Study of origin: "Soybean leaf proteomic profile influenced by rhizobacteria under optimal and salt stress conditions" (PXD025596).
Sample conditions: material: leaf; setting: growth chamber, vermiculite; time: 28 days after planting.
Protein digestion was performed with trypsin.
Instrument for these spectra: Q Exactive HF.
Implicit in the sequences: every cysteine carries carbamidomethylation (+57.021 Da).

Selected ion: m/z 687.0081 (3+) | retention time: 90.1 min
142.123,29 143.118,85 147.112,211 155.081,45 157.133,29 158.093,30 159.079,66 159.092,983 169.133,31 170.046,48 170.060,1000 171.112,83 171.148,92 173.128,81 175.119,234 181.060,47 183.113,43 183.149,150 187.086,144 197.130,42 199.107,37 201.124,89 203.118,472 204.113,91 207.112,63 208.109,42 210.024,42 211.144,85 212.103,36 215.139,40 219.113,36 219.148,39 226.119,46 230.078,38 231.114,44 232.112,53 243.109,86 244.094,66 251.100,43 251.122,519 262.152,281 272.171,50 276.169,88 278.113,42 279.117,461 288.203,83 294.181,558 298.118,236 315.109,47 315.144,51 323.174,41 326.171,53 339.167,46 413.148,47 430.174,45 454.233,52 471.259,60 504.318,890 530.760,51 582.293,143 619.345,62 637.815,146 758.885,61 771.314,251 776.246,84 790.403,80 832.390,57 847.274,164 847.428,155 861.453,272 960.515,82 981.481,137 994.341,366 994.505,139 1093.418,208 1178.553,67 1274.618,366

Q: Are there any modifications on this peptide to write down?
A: No modification to report.

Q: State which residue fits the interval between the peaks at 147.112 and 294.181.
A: Here the gap is 147.069, a match for phenylalanine (F) with its residue mass of 147.068.

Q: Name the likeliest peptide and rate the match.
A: WQDIKNPGCVNQDPIFK
Probability: 99%

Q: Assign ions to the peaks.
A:
* 147.112 = y1
* 294.181 = y2
* 504.318 = y4
* 619.345 = y5
* 861.453 = y7
* 960.515 = y8
* 1274.618 = y11
* 637.815 = y11(2+)
* 758.885 = y13(2+)
* 582.293 = y15(3+)
* 315.144 = b2
* 430.174 = b3
* 276.169 = y2-18
* 298.118 = b2-17
* 413.148 = b3-17
* 315.109 = internal-PGC
* 326.171 = internal-DPI
* 454.233 = internal-QDPI
* 471.259 = internal-DIKN
* 159.092 = W immonium